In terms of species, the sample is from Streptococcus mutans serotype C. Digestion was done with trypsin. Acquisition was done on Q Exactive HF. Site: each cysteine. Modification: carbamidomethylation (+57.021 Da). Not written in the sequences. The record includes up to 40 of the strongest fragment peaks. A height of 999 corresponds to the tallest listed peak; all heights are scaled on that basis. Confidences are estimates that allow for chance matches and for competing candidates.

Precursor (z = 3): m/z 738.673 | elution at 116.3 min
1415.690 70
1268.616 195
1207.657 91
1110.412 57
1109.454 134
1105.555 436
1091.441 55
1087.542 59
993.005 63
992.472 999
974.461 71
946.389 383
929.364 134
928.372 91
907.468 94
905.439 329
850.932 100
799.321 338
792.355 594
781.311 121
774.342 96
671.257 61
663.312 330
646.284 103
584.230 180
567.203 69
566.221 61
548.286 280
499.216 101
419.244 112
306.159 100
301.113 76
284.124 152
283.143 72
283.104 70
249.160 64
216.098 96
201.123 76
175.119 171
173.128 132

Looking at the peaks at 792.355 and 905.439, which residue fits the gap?
Gap 113.084: leucine or isoleucine (L/I), residue mass 113.084.

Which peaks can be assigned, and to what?
175.119	y1 +R
306.159	y2 +M
419.244	y3 +L
548.286	y4 +E
663.312	y5 +D
792.355	y6 +E
905.439	y7 +L
992.472	y8 +S
1105.555	y9 +L
1268.616	y10 +Y
1415.690	y11 +F
301.113	b3 +QGD
584.230	b6 +PGE
671.257	b7 +S
799.321	b8 +Q
946.389	b9 +F
1109.454	b10 +Y
646.284	y5-NH3
774.342	y6-H2O
974.461	y8-H2O
1087.542	y9-H2O
283.104	b3-H2O
566.221	b6-H2O
567.203	b6-NH3
781.311	b8-H2O
928.372	b9-H2O
929.364	b9-NH3
1091.441	b10-H2O
173.128	int LS-CO
201.123	int LS
216.098	int SQ
284.124	int PGE
499.216	int PGESQ

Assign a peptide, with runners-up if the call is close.
QGDPGESQFYLSLEDELMR
Estimated confidence: 99%
Other candidates: -

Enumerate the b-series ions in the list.
b3, b6, b7, b8, b9 and b10.

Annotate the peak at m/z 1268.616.
The annotation at m/z 1268.616 is y10, which stands for the last 10 residues (YLSLEDELMR), charge 1+.